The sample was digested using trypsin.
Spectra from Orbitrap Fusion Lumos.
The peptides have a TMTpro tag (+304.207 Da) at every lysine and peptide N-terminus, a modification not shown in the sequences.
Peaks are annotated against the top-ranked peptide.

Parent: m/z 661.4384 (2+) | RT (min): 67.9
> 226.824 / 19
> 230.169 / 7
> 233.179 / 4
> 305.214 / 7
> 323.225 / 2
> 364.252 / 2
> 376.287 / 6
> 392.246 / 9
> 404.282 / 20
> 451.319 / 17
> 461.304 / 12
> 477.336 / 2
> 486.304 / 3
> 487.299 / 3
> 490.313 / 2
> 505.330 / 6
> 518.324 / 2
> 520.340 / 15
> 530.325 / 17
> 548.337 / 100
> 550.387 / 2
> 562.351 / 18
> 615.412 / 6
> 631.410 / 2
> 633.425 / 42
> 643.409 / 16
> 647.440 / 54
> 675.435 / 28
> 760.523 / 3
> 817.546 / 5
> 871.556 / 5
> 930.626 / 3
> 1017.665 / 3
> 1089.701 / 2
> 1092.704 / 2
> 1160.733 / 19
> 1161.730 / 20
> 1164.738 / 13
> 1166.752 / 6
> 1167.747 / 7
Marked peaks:
y_1 +K 451.319
y_2 +V 550.387
y_3 +P 647.440
y_4 +L 760.523
y_5 +G 817.546
y_6 +L 930.626
b_1 +S 392.246
b_2 +L 505.330
b_3 +G 562.351
b_4 +L 675.435
b_6 +PV 871.556
a_1 364.252
a_2 477.336
intact tag 305.214
Leading candidate: SLGLPVK
Probability correct: 80%
Not ruled out: SLGIPVK, probability 20%
These differ only by I and L, which have the same mass.
Precursor neutral mass: 1320.862 Da